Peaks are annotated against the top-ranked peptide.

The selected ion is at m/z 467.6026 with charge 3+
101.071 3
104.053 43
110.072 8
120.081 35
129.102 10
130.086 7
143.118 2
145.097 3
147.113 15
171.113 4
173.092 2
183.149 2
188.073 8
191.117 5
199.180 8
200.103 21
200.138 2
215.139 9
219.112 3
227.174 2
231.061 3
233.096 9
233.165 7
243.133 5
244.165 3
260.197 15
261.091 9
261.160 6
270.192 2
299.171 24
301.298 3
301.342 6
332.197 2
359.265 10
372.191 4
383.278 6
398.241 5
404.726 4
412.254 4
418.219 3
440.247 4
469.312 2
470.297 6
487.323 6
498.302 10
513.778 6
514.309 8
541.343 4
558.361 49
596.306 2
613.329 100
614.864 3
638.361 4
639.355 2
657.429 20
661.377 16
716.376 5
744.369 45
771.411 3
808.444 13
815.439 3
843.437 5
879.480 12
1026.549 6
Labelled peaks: 147.11 is y1, 260.20 is y2, 359.27 is y3, 487.32 is y4, 244.17 is y4²⁺, 558.36 is y5, 657.43 is y6, 270.19 is b2, 383.28 is b3, 498.30 is b4, 613.33 is b5, 744.37 is b6, 843.44 is b7, 129.10 is y1-H2O, 130.09 is y1-NH3, 469.31 is y4-H2O, 470.30 is y4-NH3, 596.31 is b5-NH3, 716.38 is a6, 815.44 is a7, 143.12 is internal VA-CO, 171.11 is internal VA, 199.18 is internal LI-CO, 200.10 is internal AQ, 227.17 is internal LI, 231.06 is internal DD, 299.17 is internal VAQ, 398.24 is internal VAQV, 412.25 is internal AQVL, 101.07 is Imm-Q, 104.05 is Imm-M
Best match: RLIDDMVAQVLK (0.99)
Modified residues: none | Chemical formula: C61H109N17O18S | Precursor error: +0.2 ppm | Intensity explained: 67% | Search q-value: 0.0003 | Protein: Isocitrate dehydrogenase [NADP], mitochondrial (Idh2, P54071) | Protein positions: 288-299 | Species: Mus musculus | Neutral mass: 1399.786 Da | Peptide ends: one end was not made by the enzyme | Order not shown by the fragments: R1-L2

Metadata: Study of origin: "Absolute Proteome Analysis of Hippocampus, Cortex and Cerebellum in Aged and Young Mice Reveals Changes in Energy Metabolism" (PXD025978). Taxonomy: Mus musculus. Digestion enzyme: trypsin. These are HCD spectra acquired on Q Exactive HF.